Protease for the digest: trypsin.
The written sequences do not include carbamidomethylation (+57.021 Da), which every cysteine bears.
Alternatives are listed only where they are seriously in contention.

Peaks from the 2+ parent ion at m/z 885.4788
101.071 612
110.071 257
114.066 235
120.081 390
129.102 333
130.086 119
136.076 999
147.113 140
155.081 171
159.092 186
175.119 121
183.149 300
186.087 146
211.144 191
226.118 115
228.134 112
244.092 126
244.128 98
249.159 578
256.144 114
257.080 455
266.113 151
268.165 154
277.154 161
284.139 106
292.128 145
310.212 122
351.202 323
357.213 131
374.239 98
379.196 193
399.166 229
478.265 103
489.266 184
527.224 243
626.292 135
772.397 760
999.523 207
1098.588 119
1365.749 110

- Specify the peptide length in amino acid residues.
  Length: 15 residues.

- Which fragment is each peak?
    101.071 immonium Q
  129.102 y1-H2O
  130.086 y1-NH3
  136.076 immonium Y
  147.113 y1
  155.081 GP internal
  159.092 immonium W
  183.149 PI-CO internal
  186.087 QG internal
  211.144 PI internal
  228.134 LN internal
  244.092 DQ internal
  249.159 a2
  256.144 PW-CO internal
  268.165 GPI internal
  277.154 b2
  284.139 PW internal
  292.128 YQ internal
  310.212 PIV internal
  357.213 y3-NH3
  374.239 y3
  399.166 PWD internal
  489.266 y4
  527.224 PWDQ internal
  626.292 PWDQV internal
  772.397 y6
  999.523 y8
  1098.588 y9
  1365.749 y12

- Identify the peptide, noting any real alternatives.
  LYQGPIVLNPWDQVK (prob. 99%)

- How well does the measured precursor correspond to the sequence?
  Theory gives m/z 885.4829; the error is then -4.6 ppm.